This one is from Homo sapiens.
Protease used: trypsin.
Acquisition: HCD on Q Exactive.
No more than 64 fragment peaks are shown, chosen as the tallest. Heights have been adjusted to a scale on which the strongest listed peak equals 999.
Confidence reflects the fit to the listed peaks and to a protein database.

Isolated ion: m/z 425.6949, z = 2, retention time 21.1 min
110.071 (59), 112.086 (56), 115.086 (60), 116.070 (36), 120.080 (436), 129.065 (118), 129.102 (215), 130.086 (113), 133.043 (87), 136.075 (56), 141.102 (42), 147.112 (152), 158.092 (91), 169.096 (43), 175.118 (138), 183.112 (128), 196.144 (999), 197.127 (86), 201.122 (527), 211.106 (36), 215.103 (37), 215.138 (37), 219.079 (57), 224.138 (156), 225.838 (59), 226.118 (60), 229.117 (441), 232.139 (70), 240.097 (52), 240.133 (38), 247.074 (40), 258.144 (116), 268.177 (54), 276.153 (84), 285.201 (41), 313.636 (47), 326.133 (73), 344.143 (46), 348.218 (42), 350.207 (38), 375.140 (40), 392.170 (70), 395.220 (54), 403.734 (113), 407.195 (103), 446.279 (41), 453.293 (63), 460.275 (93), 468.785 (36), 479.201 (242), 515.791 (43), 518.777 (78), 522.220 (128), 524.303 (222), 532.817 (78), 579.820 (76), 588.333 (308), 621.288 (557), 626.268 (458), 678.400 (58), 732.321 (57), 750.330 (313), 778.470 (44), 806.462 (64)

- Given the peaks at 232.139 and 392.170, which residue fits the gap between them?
  The two peaks differ by 160.031; this matches cysteine (C) with carbamidomethylation, residue mass 160.031.

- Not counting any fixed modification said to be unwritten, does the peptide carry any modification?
  Yes, the peptide is modified: cyclisation to pyroglutamate on the N-terminus and carbamidomethylation on C5.

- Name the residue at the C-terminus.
  Arginine (R)

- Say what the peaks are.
  112.086 (imm R-NH3), 120.080 (imm F), 133.043 (imm C(cam)), 158.092 (y1-NH3), 175.118 (y1), 197.127 (a2), 232.139 (y2), 313.636 (y5++), 375.140 (y3-NH3), 392.170 (y3), 479.201 (y4), 626.268 (y5)

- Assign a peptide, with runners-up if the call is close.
  [Gln->pyro-Glu]-QIFSC[Carbamidomethyl]GR, confident
Probably co-isolated: VEVDMEK, charge 2, m/z 425.20; its peaks: 147.112 (y1), 229.117 (b2), 276.153 (y2), 407.195 (y3), 522.220 (y4), 621.288 (y5), 750.330 (y6)